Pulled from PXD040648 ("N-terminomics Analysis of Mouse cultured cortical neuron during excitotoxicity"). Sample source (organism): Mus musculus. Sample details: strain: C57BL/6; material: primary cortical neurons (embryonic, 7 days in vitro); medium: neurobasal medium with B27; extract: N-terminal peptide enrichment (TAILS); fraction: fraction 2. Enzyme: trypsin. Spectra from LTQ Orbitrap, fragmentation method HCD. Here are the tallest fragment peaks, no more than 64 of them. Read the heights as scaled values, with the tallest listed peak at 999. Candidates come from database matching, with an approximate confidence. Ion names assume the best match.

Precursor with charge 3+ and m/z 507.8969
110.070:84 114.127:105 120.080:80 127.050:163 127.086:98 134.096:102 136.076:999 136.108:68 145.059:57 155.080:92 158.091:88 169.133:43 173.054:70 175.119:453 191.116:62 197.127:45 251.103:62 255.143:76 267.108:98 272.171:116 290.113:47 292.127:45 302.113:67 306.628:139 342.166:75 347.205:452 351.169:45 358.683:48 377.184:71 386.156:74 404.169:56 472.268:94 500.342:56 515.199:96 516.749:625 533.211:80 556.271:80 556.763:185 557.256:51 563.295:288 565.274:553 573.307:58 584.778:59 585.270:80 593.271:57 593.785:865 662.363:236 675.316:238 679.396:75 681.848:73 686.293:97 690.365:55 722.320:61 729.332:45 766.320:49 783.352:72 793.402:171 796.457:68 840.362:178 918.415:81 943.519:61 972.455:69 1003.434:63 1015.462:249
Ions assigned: 175.12 = y1, 347.21 = y3, 593.27 = y5, 722.32 = y6, 516.75 = y9(2+), 565.27 = y10(2+), 593.79 = y11(2+), 675.32 = y12(2+), 173.05 = b2, 158.09 = y1-NH3, 918.42 = y8-NH3, 1015.46 = y9-NH3, 556.27 = y10-H2O(2+), 556.76 = y10-NH3(2+), 584.78 = y11-H2O(2+), 585.27 = y11-NH3(2+), 145.06 = a2, 127.09 = GP-CO internal, 155.08 = GP internal, 686.29 = PGREMD internal, 136.08 = imm(Y)
Proposed peptides:
- GDYGPPGREMDTAR	secure
Modified residues: none
Calculated monoisotopic mass: 1520.6678 Da
Precursor error: +0.7 ppm
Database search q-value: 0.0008
Organism: Mus musculus
Measured neutral mass: 1520.669 Da